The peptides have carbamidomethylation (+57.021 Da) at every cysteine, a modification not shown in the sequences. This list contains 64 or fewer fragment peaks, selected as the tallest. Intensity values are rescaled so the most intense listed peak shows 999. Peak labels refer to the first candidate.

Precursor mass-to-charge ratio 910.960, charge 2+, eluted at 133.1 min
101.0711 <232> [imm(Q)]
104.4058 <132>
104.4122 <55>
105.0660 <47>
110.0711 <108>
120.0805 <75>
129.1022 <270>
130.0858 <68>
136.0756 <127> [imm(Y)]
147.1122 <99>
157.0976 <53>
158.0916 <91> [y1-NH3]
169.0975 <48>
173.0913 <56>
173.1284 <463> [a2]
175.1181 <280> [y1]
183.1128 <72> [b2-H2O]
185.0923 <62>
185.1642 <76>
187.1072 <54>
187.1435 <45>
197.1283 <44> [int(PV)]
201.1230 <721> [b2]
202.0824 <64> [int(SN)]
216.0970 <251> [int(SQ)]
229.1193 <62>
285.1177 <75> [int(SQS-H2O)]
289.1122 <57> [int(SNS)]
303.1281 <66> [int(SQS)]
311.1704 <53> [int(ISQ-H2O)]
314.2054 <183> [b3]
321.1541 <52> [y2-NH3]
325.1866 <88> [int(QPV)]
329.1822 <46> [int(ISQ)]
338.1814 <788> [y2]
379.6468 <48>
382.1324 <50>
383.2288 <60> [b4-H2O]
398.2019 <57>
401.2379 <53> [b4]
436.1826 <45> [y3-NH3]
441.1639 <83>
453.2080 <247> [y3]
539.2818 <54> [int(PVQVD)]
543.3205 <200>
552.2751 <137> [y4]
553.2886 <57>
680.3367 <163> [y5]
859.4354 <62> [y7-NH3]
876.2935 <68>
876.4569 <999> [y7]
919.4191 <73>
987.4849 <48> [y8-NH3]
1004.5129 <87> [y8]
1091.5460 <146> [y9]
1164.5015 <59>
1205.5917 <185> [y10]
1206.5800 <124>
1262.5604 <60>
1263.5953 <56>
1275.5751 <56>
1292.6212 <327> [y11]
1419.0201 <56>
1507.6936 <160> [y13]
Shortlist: {"SLISQSNSQPVQVDYR": "very high"}
Modified residues: none; Monoisotopic mass: 1819.9064 Da; Explained intensity: 73%; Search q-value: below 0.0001; Protein: Toluene tolerance protein Ttg2D (ttg2D, A0ABR4RKD7); Residues: 143-158; Species: Bordetella bronchiseptica; Neutral mass: 1819.905 Da; Order not fixed by the main ion series: S1-L2, P10-V11

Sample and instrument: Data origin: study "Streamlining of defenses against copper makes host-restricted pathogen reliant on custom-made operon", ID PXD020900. Source organism: Bordetella bronchiseptica. The sample: material: cells; medium: Stainer-Scholte medium. The protease here was trypsin. The peptides were measured on Q Exactive.